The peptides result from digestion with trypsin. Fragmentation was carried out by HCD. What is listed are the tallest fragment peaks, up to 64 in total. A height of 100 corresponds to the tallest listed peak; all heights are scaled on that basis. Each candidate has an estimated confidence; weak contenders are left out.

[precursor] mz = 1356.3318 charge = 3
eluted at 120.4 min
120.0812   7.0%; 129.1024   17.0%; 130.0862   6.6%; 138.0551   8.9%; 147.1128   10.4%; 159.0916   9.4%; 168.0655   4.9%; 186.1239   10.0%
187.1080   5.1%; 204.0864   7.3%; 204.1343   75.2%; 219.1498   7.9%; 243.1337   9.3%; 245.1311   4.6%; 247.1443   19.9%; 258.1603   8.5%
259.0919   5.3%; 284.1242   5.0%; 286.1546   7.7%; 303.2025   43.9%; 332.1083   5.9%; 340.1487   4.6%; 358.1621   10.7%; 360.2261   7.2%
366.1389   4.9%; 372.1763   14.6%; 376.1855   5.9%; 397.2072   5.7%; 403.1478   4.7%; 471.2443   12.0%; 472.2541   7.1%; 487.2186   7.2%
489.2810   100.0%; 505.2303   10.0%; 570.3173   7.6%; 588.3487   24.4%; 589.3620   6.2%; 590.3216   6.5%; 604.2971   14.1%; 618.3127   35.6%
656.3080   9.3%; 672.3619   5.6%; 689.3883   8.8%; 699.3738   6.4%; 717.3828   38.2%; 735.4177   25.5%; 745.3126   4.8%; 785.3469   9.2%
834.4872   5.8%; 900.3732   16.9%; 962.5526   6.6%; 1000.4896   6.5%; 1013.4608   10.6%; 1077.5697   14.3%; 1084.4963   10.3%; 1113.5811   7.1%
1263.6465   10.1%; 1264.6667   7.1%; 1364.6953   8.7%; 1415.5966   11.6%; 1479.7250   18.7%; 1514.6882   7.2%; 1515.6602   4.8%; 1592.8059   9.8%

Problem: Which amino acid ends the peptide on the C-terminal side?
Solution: K (lysine).

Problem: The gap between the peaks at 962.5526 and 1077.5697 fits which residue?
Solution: The spacing comes out at 115.0171. That corresponds to aspartate (D), residue mass 115.0269.

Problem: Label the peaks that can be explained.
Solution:
y4+: 489.28
y2+: 204.13
y3+: 303.20
b6+: 717.38
b5+: 618.31
y6+: 735.42
y5+: 588.35
b2+: 247.14
y12+: 1479.73
y1-H2O+: 129.10
int(IEE): 372.18
y9+: 1077.57
int(VIEE): 471.24
int(EEV): 358.16
y1+: 147.11
y10+: 1263.65
y2-H2O+: 186.12
y13+: 1592.81
imm. W: 159.09
int(IE): 243.13
int(PGELMQ): 656.31
a6+: 689.39
y11+: 1364.70
int(VW-CO): 258.16
a2+: 219.15
int(VW): 286.15
b3+: 360.23
y4-NH3+: 472.25
b10+: 1113.58
imm. F: 120.08
y8+: 962.55
y1-NH3+: 130.09
b9+: 1000.49
a5+: 590.32
b6-H2O+: 699.37
int(TDD): 332.11
y7+: 834.49
int(PGEL): 397.21
int(EE): 259.09
y2-NH3+: 187.11
int(PGE): 284.12
int(ATDD): 403.15
int(EEV-H2O): 340.15
int(LM): 245.13

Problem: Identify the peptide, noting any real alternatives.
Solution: {"FVIEEVPGELMQEDLATDDVMLLDTWDQVFVWVGK": "near certain"}

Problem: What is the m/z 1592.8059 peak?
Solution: At m/z 1592.8059: y13+, corresponding to the last 13 residues (LDTWDQVFVWVGK), charge 1+.

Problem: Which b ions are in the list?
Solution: b2, b3, b5, b6, b9 and b10.

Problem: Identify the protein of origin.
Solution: Gelsolin (GSN, P06396, Homo sapiens), residues 679 to 713; number of other genes with the same peptide: 2.

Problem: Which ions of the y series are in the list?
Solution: y1, y2, y3, y4, y5, y6, y7, y8, y9, y10, y11, y12 and y13.